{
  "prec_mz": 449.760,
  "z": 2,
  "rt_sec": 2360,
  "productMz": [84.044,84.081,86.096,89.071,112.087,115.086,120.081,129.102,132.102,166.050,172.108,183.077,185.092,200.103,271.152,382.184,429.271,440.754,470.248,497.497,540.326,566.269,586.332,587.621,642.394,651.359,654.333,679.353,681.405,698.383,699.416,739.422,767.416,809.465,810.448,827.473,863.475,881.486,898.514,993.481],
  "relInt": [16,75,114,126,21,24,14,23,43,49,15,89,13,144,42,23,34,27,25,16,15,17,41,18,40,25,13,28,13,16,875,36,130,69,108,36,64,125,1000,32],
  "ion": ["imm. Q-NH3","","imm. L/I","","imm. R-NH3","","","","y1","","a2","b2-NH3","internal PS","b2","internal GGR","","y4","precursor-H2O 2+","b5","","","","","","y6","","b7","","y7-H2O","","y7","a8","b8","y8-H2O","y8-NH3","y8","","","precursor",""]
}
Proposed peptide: AQGGRPSLI (0.99)
Molecular formula: C38H67N13O12
Bonds covered: 6 of 8
Protein match: Chromobox protein homolog 8 (CBX8, Q9HC52)
Position in protein: 326-334

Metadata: The sample is from Homo sapiens. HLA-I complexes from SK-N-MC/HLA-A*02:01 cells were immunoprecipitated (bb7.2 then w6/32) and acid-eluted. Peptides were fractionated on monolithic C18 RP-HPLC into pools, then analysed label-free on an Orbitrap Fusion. Experimental condition: run type: fraction series; strain: SK-N-MC expressing HLA-A*02:01; material: cells; health: Ewing sarcoma; treatment: untreated; extract: HLA class I peptides (bb7.2 immunoprecipitation); fraction: 6. Digestion protocol: none (no protease). The instrument was Orbitrap Fusion.